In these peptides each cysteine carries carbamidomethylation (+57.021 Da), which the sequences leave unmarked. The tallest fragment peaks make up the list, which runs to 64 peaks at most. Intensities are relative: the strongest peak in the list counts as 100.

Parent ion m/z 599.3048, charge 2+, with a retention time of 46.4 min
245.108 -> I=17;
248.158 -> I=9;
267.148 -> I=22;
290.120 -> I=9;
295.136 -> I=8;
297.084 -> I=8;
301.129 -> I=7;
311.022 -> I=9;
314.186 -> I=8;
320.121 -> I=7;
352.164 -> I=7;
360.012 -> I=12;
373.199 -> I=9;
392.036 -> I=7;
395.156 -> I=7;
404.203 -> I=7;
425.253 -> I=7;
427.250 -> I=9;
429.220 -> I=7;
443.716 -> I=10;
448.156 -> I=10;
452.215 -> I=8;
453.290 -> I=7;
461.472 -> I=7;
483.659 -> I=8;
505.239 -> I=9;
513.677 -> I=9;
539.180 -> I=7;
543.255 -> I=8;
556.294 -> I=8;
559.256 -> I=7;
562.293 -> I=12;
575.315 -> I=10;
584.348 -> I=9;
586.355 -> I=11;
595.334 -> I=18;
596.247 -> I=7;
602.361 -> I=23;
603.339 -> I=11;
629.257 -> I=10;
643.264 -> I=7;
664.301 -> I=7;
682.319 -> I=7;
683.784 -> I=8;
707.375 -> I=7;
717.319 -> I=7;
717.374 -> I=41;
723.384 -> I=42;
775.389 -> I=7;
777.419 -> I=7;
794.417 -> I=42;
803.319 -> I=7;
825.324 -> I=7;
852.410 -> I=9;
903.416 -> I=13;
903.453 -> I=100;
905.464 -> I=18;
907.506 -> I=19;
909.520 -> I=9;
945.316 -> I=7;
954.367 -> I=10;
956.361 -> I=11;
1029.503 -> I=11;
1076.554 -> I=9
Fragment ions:
248.158: y2 +TK
717.374: y7
903.453: y8 +W
596.247: b4
443.716: y8-NH3(2+)
267.148: a2
Proposed peptide: FFWDGLSPTK, probability 0.55

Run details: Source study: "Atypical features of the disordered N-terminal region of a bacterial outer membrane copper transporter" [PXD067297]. Biological source: Caulobacter vibrioides NA1000. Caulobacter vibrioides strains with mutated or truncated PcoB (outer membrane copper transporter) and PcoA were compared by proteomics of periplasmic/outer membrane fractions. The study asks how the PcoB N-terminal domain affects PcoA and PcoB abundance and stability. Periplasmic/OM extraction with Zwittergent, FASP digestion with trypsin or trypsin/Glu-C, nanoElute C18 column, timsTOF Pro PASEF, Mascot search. Recorded for this sample: strain: NA1000; medium: PYE. Protein digestion was performed with trypsin. The mass spectrometer used for acquisition was timsTOF Pro.